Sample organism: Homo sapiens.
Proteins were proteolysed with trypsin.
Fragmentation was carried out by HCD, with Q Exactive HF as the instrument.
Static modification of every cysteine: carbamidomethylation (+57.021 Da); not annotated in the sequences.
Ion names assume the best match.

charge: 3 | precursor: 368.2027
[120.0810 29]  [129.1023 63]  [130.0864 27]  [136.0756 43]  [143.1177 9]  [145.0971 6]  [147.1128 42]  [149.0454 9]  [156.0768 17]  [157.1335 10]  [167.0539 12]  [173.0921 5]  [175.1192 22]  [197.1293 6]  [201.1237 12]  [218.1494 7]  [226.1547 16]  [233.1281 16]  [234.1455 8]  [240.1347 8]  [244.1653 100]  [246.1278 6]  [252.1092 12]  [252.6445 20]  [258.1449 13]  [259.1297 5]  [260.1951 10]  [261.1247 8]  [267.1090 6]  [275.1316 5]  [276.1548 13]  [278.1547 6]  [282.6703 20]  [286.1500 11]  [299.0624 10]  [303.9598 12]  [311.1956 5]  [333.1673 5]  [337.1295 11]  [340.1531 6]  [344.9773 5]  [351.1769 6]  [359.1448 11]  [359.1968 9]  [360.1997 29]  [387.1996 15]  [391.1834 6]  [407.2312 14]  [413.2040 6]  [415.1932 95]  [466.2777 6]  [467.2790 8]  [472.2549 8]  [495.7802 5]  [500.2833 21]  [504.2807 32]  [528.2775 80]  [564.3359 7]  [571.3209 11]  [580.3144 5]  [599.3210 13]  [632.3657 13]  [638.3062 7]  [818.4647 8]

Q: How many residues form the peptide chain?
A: 9 residues long.

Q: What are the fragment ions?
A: y(1)-18 at 129.1023; y(1)-17 at 130.0864; imm. Y at 136.0756; y(1) at 147.1128; y(2)-18 at 226.1547; internal PY-28 at 233.1281; y(2) at 244.1653; y(4)^2+ at 252.6445; internal PY at 261.1247; b(2) at 286.1500; a(3) at 387.1996; y(3) at 407.2312; b(3) at 415.1932; a(4) at 500.2833; y(4) at 504.2807; b(4) at 528.2775

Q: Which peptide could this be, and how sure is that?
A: REELAPYPK (99%)

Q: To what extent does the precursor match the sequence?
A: The calculated m/z is 368.2012, so the error is +4.0 ppm.

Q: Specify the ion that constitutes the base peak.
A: m/z 244.1653 corresponds to y(2), i.e. the last 2 residues (PK), charge 1+.

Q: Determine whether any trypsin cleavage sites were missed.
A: Yes: after R1 (1 in all).